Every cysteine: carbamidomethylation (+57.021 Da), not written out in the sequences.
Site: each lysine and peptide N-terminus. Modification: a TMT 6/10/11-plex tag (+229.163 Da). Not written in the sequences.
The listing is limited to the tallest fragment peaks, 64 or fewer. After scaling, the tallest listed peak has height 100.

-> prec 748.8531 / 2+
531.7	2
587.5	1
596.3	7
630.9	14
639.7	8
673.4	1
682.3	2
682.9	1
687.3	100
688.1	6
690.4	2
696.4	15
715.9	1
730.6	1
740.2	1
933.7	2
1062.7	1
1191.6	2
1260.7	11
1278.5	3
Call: TDMIDQEESIS
P(correct): 0.90
Modifications: only the fixed ones
Calculated monoisotopic mass: 1495.6915 Da
Error: +0.1 ppm
Backbone bonds with an ion: 4 of 10
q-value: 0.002
Source protein: Translin-associated protein X (Tsnax, Q9QZE7)
Peak annotations: b(4) 690.4 | b(6) 933.7 | b(8) 1191.6 | b(9)-H2O 1260.7 | b(9) 1278.5

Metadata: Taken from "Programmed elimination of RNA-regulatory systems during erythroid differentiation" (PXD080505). The study's record names Homo sapiens and Mus musculus. Sample conditions: material: sorted blood reticulocytes; method: TMT multiplexed, SPS-MS3 with FAIMS; fraction: BPRP fraction 04. Enzymatic digestion was performed using trypsin. The technique used to fragment the peptides was CID. Expect fragment mass errors of up to 0.5 m/z.